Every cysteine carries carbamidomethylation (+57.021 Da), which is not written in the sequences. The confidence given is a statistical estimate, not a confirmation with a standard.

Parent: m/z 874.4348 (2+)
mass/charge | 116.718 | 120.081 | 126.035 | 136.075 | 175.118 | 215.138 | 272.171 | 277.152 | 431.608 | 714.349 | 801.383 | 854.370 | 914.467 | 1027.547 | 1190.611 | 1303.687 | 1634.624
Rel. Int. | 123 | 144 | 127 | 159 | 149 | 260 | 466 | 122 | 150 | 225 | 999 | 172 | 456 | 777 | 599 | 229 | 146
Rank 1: DGGSQLYLLSAQGGEPR
Confidence: almost certain
Modifications: none
Formula: C74H118N22O27
Theoretical neutral mass: 1746.8537 Da
Error: +0.8 ppm
Explained intensity: 79%
Observed mass: 1746.855 Da
Order not shown by the fragments: D1-Q5, A11-E15
Explained peaks:
y1 175.118
y2 272.171
y7 714.349
y8 801.383
y9 914.467
y10 1027.547
y11 1190.611
y12 1303.687
internal LY 277.152
Y immonium 136.075

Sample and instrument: The protease used was trypsin. Mass spectrometer used: Q Exactive HF.